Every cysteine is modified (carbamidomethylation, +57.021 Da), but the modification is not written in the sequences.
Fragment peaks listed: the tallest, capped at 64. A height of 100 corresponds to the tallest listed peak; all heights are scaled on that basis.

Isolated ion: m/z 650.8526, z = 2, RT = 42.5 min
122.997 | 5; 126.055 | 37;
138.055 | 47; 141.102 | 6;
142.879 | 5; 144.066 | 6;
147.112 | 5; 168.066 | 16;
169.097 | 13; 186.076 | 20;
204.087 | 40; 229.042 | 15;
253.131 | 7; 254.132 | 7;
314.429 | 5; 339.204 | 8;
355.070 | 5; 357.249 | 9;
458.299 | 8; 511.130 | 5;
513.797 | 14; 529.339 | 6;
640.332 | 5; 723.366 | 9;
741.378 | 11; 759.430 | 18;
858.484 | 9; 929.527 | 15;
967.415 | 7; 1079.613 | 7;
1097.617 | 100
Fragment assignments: 147.112 [y1], 357.249 [y3], 458.299 [y4], 529.339 [y5], 759.430 [y7], 858.484 [y8], 929.527 [y9], 513.797 [y10^2], 169.097 [b2], 339.204 [b4], 640.332 [b7], 741.378 [b8], 723.366 [b8-H2O], 141.102 [a2], 138.055 [ox HexNAc fragment], 144.066 [ox HexNAc fragment], 168.066 [ox HexNAc-2H2O], 186.076 [ox HexNAc-H2O], 204.087 [ox HexNAc], 1097.617 [Y0]
Top hit: APAVTEATPLK with O-linked sugar of composition HexNAc1 (+203.079 Da) (unlocalised)
Conf.: probable
Other possibilities: nothing close

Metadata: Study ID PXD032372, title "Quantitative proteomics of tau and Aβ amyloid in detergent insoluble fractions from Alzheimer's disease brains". The specimen is from Homo sapiens. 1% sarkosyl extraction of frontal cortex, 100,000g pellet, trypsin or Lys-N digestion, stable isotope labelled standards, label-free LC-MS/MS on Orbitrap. Conditions of this sample: material: frontal cortex; clinical group: Alzheimer's disease. Enzymatic digestion was performed using trypsin. Run on Orbitrap Eclipse, fragmented with HCD.